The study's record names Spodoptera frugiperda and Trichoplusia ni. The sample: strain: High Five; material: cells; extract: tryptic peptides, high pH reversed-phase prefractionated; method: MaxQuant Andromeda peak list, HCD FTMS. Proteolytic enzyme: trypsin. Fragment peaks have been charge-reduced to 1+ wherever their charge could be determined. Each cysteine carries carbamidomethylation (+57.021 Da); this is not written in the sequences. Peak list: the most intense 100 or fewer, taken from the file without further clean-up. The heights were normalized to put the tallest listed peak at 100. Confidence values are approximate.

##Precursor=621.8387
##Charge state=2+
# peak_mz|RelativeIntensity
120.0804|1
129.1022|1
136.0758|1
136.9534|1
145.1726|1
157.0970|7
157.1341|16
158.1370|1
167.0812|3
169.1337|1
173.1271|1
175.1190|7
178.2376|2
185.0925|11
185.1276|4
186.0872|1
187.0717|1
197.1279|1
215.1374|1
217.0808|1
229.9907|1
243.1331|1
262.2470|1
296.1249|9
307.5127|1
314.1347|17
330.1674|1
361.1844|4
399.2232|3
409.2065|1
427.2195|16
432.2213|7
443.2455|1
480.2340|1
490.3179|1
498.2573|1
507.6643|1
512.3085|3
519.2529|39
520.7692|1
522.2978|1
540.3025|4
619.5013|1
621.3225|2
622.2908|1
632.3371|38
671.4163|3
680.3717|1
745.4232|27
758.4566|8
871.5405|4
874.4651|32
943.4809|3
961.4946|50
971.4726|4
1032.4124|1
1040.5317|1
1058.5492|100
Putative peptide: ALPSELLSAADR
Certainty: firm, 99%
Molecular formula: C53H91N15O19; Precursor error: +1.0 ppm; Explained intensity: 90%; Cleavages seen: 9 of 11; Protein: PHD finger protein 12 (LOC113503121, A0A7E5WKU5); Position in protein: 569-580; Taxon: Trichoplusia ni
Ions assigned: 157.0970 [internal-PS-CO], 157.1341 [a2+], 158.1370 [a2+ M+1], 167.0812 [internal-PS-H2O], 175.1190 [y1+], 185.0925 [internal-PS], 185.1276 [b2+], 187.0717 [internal-AD], 215.1374 [internal-EL-CO], 217.0808 [internal-SE], 243.1331 [internal-EL], 296.1249 [internal-PSE-H2O], 314.1347 [internal-PSE], 330.1674 [internal-SEL], 361.1844 [y3+], 427.2195 [internal-LPSE], 432.2213 [y4+], 498.2573 [b5+], 519.2529 [y5+], 520.7692 [y10-H2O++], 540.3025 [internal-PSELL], 632.3371 [y6+], 745.4232 [y7+], 874.4651 [y8+], 943.4809 [y9-H2O+], 961.4946 [y9+], 1040.5317 [y10-H2O+], 1058.5492 [y10+]